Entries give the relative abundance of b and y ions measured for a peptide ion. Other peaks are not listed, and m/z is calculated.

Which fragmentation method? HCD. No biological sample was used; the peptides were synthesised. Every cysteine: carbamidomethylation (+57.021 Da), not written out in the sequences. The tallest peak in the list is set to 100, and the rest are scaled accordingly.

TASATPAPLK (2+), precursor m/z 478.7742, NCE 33
147.113/13% "y1"
173.092/65% "b2"
260.124/15% "b3"
260.197/4% "y2"
263.173/4% "y5^2+"
313.697/3% "y6^2+"
331.161/3% "b4"
357.250/71% "y3"
428.287/8% "y4"
432.209/1% "b5"
525.340/69% "y5"
626.387/26% "y6"
697.424/18% "y7"
784.456/100% "y8"
855.493/9% "y9"

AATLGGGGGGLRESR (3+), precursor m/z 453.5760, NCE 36
143.081/10% "b2"
175.119/6% "y1"
244.129/9% "b3"
262.151/20% "y2"
387.714/1% "y7^2+"
391.194/4% "y3"
416.225/2% "y8^2+"
444.736/4% "y9^2+"
473.247/15% "y10^2+"
501.757/100% "y11^2+"
549.289/1% "b13^2+"
558.299/22% "y12^2+"
608.823/10% "y13^2+"
644.342/2% "y14^2+"
1002.508/1% "y11"

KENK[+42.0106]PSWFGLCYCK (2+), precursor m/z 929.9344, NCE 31
147.113/5% "y1"
258.145/4% "b2"
307.143/40% "y2"
372.188/6% "b3"
470.207/20% "y3"
542.293/26% "b4"
630.237/35% "y4"
744.344/3% "y11^2+"
800.343/39% "y6"
912.457/11% "b7"
947.411/29% "y7"
1059.526/12% "b8"
1116.547/5% "b9"
1133.491/15% "y8"
1220.523/13% "y9"
1229.631/13% "b10"
1317.575/100% "y10"
1389.662/4% "b11"
1552.725/5% "b12"
1601.724/10% "y12"

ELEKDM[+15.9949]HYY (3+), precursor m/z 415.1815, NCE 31
182.081/100% "y1"
243.134/9% "b2"
345.145/75% "y2"
372.177/3% "b3"
436.684/63% "y6^2+"
482.203/28% "y3"
501.205/48% "y7^2+"
531.732/4% "b8^2+"
557.747/7% "y8^2+"
629.239/16% "y4"
744.266/27% "y5"
872.361/6% "y6"

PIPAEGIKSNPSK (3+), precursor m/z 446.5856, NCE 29
147.113/8% "y1"
211.144/17% "b2"
234.145/2% "y2"
331.198/8% "y3"
415.740/4% "y8^2+"
445.241/1% "y4"
447.258/9% "b9^2+"
480.261/7% "y9^2+"
515.780/11% "y10^2+"
532.273/7% "y5"
564.306/100% "y11^2+"
565.298/21% "b6"
620.848/3% "y12^2+"
660.367/9% "y6"
773.452/1% "y7"
830.473/9% "y8"
959.516/9% "y9"
1030.553/8% "y10"

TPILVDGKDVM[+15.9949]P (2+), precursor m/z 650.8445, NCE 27
116.071/58% "y1"
199.108/38% "b2"
263.106/31% "y2"
312.192/81% "b3"
362.174/3% "y3"
425.276/73% "b4"
470.261/3% "b9^2+"
519.795/8% "b10^2+"
524.344/31% "b5"
551.794/3% "y10^2+"
593.313/100% "b11^2+"
600.321/28% "y11^2+"
605.296/3% "y5"
639.371/19% "b6"
696.393/2% "b7"
777.345/61% "y7"
824.488/5% "b8"
876.413/77% "y8"
939.515/9% "b9"
989.497/58% "y9"
1038.583/28% "b10"
1102.581/17% "y10"
1185.618/38% "b11"

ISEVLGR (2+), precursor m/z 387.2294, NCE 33
175.119/26% "y1"
201.123/11% "b2"
232.140/10% "y2"
345.224/15% "y3"
429.234/1% "b4"
444.293/27% "y4"
573.336/38% "y5"
660.367/100% "y6"

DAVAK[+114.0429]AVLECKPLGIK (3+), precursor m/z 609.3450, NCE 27
147.113/10% "y1"
187.071/27% "b2"
286.140/16% "b3"
300.161/5% "b5^2+"
317.218/2% "y3"
357.177/4% "b4"
385.214/3% "b7^2+"
408.244/3% "y7^2+"
472.765/2% "y8^2+"
527.355/7% "y5"
529.307/6% "y9^2+"
578.842/4% "y10^2+"
599.315/3% "b5"
614.360/16% "y11^2+"
670.352/3% "b6"
735.429/26% "y12^2+"
769.420/5% "b7"
770.948/100% "y13^2+"
815.481/7% "y7"
820.482/33% "y14^2+"
944.523/8% "y8"
1011.547/2% "b9"
1057.607/7% "y9"
1156.676/3% "y10"
1227.713/6% "y11"

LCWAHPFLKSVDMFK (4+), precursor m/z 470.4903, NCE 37
147.113/100% "y1"
274.122/41% "b2"
294.181/87% "y2"
425.222/59% "y3"
427.726/6% "y7^2+"
540.249/52% "y4"
557.802/16% "y9^2+"
606.328/47% "y10^2+"
639.317/32% "y5"
674.858/4% "y11^2+"
726.349/100% "y6"
854.444/48% "y7"
912.419/20% "b7"
967.528/34% "y8"
1114.597/6% "y9"
1211.649/49% "y10"